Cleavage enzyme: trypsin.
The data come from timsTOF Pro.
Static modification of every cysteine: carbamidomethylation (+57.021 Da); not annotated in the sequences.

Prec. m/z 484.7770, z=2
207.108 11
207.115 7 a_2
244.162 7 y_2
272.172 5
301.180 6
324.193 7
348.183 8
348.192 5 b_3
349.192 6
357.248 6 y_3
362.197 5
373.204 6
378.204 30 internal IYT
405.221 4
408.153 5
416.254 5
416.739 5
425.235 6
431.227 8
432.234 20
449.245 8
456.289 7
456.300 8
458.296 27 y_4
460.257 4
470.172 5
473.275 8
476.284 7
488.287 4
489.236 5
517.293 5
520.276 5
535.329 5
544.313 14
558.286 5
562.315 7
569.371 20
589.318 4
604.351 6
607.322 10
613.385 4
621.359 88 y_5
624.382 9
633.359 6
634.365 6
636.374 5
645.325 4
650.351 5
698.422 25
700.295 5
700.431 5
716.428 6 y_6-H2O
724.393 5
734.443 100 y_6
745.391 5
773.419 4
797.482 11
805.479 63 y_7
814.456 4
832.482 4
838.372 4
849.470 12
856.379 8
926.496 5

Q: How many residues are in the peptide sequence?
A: It contains 8 residues.

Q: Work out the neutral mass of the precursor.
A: 967.539 Da, found by subtracting 1.00728 from the m/z and multiplying the difference by 2.

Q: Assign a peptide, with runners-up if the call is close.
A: YAIYTIPK (confidence 0.99)